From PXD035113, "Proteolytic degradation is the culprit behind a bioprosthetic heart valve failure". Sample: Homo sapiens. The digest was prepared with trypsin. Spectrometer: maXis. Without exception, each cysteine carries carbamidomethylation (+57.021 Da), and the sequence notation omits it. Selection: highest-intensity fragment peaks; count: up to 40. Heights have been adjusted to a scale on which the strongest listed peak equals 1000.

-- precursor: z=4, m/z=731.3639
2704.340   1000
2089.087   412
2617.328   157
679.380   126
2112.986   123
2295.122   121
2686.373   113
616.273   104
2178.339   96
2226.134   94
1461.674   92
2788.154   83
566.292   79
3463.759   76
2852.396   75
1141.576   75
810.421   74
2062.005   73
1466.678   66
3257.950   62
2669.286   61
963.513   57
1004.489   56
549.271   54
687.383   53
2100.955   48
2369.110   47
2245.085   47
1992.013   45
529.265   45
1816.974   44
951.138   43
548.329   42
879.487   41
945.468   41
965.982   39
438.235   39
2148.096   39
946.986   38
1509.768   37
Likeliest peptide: AFSDYIHPVCLPDRETAASLLQAGYK [0.90]
Calculated monoisotopic mass: 2921.4382 Da; Mass error: -4.0 ppm; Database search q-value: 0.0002; Source protein: Prothrombin (F2, P00734); Location: 473-498; Organism: Homo sapiens; Observed mass: 2921.426 Da; Cleavage: one end was not made by the enzyme; Order not fixed by the main ion series: D4-I6, C10-L11, P12-A18, S19-L20, A23-K26
Fragment assignments:
2704.340   1000 <y24>
2089.087   412 <y19>
2617.328   157 <y23>
679.380   126 <y6>
2112.986   123 <b19-H2O>
2295.122   121 <?>
2686.373   113 <y24-H2O>
616.273   104 <?>
2178.339   96 <?>
2226.134   94 <y20>
1461.674   92 <?>
2788.154   83 <?>
566.292   79 <y5>
3463.759   76 <?>
2852.396   75 <?>
1141.576   75 <?>
810.421   74 <y15++>
2062.005   73 <?>
1466.678   66 <?>
3257.950   62 <?>
2669.286   61 <?>
963.513   57 <?>
1004.489   56 <?>
549.271   54 <y5-NH3>
687.383   53 <?>
2100.955   48 <?>
2369.110   47 <?>
2245.085   47 <?>
1992.013   45 <y18>
529.265   45 <?>
1816.974   44 <?>
951.138   43 <y25+++>
548.329   42 <?>
879.487   41 <y8>
945.468   41 <?>
965.982   39 <?>
438.235   39 <y4>
2148.096   39 <?>
946.986   38 <y17++>
1509.768   37 <?>